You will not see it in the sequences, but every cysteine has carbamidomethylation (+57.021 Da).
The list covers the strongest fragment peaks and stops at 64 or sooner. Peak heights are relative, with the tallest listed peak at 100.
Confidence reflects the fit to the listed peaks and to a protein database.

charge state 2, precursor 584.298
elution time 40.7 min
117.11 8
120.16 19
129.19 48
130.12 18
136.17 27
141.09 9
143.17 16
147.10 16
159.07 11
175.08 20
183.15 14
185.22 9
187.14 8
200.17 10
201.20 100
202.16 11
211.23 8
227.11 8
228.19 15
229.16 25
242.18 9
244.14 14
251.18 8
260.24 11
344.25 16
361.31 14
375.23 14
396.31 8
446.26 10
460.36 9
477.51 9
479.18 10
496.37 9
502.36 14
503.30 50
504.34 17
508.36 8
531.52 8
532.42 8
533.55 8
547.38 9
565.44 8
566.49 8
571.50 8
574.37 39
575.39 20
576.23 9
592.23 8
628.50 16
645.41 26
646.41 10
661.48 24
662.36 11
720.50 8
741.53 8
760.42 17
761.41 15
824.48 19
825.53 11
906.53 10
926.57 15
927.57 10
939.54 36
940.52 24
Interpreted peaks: {"y1 +K": 147.10, "y2 +I": 260.24, "y3 +T": 361.31, "y4 +V": 460.36, "y5 +N": 574.37, "y6 +S": 661.48, "y7 +Y": 824.48, "y8 +D": 939.54, "b2 +DL": 229.16, "y1-H2O": 129.19, "y2-H2O": 242.18, "b2-H2O": 211.23, "a2": 201.20, "a4": 479.18, "b3 or y3-NH3": 344.25, "Y immonium": 136.17, "y6 isotope": 662.36, "y7 isotope": 825.53, "y8 isotope": 940.52}
Sequence: DLDYSNVTIK
Reliability: secure
Modifications: none | Molecular formula: C51H82N12O19 | Explained intensity: 45% | Bonds covered: 8 of 9 | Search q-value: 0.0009 | Protein match: Uncharacterized protein (A0A913YAQ1) | Protein positions: 135-144 | Taxon: Exaiptasia diaphana | Stretches of unproven order: D1-L2

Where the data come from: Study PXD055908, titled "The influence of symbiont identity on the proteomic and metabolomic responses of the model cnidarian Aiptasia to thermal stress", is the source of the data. Species sampled: Exaiptasia diaphana. Conditions of this sample: material: host tissue fraction (symbionts removed). The protease used was trypsin. Spectra were recorded on Orbitrap Fusion Lumos using HCD fragmentation. Low-resolution MS/MS; allow 0.5 m/z on fragment masses.